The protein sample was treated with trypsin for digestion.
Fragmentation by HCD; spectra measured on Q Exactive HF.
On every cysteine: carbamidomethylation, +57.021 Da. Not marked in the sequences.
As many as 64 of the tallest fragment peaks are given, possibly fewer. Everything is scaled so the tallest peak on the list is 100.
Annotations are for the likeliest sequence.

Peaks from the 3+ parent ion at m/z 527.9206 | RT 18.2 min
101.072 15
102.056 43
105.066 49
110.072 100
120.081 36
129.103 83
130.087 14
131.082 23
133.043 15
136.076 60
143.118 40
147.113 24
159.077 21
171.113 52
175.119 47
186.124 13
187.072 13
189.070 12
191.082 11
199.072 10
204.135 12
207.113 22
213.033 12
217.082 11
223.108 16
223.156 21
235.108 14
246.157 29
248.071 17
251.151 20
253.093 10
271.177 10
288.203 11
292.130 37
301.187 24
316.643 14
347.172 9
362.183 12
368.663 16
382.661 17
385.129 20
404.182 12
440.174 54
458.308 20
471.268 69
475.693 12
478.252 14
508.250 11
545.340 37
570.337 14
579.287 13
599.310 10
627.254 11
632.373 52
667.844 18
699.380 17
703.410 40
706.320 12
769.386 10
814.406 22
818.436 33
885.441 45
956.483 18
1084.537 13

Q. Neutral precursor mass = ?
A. Take the m/z, subtract 1.00728, multiply what remains by 3, and you get 1580.740 Da.

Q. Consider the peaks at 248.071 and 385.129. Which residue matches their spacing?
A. It works out to 137.058, which fits histidine (H) (residue mass 137.059).

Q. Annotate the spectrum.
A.
| m/z | ion |
|---|---|
| 175.119 | y1 +R |
| 288.203 | y2 +L |
| 458.308 | y4 +GI |
| 545.340 | y5 +S |
| 632.373 | y6 +S |
| 703.410 | y7 +A |
| 818.436 | y8 +D |
| 478.252 | y9++ +H |
| 1084.537 | y10 +E |
| 599.310 | y11++ +I |
| 667.844 | y12++ +H |
| 248.071 | b2 +SC |
| 385.129 | b3 +H |
| 627.254 | b5 +IE |
| 382.661 | b6++ +H |
| 440.174 | b7++ +D |
| 475.693 | b8++ +A |
| 271.177 | y2-NH3 |
| 102.056 | E immonium |
| 110.072 | H immonium |
| 133.043 | C(cam) immonium |

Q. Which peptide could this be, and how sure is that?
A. SCHIEHDASSGILR
Probability: 0.99
Next best: -

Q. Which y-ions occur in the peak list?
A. y1, y2, y4, y5, y6, y7, y8, y9, y10, y11 and y12.

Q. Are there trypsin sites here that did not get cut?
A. Missed sites: 0.